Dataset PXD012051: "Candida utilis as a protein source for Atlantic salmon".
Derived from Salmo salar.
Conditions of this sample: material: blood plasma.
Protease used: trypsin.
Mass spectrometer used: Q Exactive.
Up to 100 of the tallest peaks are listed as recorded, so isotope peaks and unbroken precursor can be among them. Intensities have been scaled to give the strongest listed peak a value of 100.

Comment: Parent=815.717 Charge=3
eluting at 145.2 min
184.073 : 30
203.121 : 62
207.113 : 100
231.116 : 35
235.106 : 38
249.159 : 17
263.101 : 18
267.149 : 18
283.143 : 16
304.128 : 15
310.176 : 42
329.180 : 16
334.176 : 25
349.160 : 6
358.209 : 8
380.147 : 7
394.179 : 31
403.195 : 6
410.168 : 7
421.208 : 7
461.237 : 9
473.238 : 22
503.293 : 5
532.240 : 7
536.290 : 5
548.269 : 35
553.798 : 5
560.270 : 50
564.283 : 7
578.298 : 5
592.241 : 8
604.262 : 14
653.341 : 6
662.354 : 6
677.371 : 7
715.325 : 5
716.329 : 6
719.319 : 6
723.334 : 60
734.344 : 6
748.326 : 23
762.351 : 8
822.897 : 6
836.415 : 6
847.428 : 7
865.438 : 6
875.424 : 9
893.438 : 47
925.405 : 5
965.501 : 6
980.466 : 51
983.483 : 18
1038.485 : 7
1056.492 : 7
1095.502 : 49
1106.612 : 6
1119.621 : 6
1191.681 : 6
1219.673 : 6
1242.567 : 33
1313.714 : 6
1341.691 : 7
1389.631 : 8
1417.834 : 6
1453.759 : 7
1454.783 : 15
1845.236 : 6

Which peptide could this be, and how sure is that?
#1 MVYLGLSEYFFDSGLYSYYK, firm, 99%

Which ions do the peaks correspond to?
310.176 y2, 473.238 y3, 560.270 y4, 723.334 y5, 836.415 y6, 980.466 y8, 1095.502 y9, 1242.567 y10, 1389.631 y11, 231.116 b2, 394.179 b3, 564.283 b5, 677.371 b6, 893.438 b8, 875.424 b8-H2O, 1038.485 b9-H2O, 203.121 a2, 536.290 a5, 235.106 internal FD-CO, 263.101 internal FD, 334.176 internal YLG, 380.147 internal SEY, 410.168 internal FFD, 421.208 internal SGLY

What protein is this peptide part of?
Phospholipid transfer protein-like (LOC106583677, A0A1S3P7R9), residues 265 to 284.

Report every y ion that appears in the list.
y2, y3, y4, y5, y6, y8, y9, y10 and y11.